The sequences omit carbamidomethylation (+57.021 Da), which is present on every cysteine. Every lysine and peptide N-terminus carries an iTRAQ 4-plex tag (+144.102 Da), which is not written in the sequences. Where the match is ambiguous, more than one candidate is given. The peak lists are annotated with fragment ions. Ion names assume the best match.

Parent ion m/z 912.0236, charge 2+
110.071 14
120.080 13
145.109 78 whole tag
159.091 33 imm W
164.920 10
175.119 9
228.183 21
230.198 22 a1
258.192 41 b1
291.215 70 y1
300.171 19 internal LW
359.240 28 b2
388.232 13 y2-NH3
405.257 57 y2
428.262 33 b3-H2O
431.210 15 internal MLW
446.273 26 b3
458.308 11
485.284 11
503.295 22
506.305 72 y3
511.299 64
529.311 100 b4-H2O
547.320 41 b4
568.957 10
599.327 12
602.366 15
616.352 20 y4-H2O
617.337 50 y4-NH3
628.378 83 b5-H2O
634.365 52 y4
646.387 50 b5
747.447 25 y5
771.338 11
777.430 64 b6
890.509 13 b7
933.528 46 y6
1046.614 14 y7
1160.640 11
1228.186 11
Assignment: LTSTVMLWLQTNK - high, 99%
PTMs: only the fixed ones
Formula: C77[13C]6H139N19[15N]2O22S
Calculated mass: 1822.0266 Da
Intensity explained: 81%
Bonds covered: 12 of 12
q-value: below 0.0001
Protein: F-actin-capping protein subunit beta (Capzb, P47757)
Protein positions: 169-181
Order taken from the database: none

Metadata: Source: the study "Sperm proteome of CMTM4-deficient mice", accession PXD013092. The analysed material came from Mus musculus. Sample conditions: material: sperm; itraq mix: Cmtm4 knockout and wild type. Proteolysis was carried out with trypsin. Spectra were acquired on Q Exactive.